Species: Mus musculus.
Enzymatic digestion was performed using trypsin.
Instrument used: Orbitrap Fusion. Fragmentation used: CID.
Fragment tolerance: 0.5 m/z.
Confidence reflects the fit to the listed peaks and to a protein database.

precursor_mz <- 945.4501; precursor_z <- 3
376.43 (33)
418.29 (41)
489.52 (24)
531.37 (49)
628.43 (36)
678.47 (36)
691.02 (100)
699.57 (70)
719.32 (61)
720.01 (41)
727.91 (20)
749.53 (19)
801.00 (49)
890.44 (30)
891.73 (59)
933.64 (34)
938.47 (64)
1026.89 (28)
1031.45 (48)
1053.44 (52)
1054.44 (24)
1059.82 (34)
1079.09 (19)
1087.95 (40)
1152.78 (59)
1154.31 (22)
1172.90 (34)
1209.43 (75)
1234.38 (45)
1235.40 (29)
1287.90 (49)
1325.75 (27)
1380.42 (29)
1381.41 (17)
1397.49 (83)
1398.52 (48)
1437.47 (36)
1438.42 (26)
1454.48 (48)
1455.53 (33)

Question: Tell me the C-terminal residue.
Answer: Arginine, R.

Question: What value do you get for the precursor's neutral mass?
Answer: Neutral mass: 2833.328 Da; formula: (m/z − 1.00728) × 3.

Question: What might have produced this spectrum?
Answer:
* [+229.1629]-DALVDFSEQYGPETDPYFIQDR, 99%

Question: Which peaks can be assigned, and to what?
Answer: y3 = 418.29; y4 = 531.37; y5 = 678.47; y7 = 938.47; y8 = 1053.44; y9 = 1154.31; y11 = 1380.42; y11++ = 691.02; y12 = 1437.47; y12++ = 719.32; y13++ = 801.00; b4 = 628.43; b6 = 890.44; b7++ = 489.52; b10 = 1397.49; b11 = 1454.48; b11++ = 727.91; b14++ = 891.73; b17++ = 1079.09; b18++ = 1152.78; b19++ = 1209.43; y8 13C = 1054.44; y11 13C = 1381.41; b10 13C = 1398.52; y12 13C = 1438.42; b11 13C = 1455.53

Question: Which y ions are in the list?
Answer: y3, y4, y5, y7, y8, y9, y11, y12 and y13.

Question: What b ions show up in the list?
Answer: b4, b6, b7, b10, b11, b14, b17, b18 and b19.

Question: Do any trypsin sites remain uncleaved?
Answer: It has none.

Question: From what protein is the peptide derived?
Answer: Latent-transforming growth factor beta-binding protein 1 (Ltbp1, Q8CG19), residues 1582 to 1603.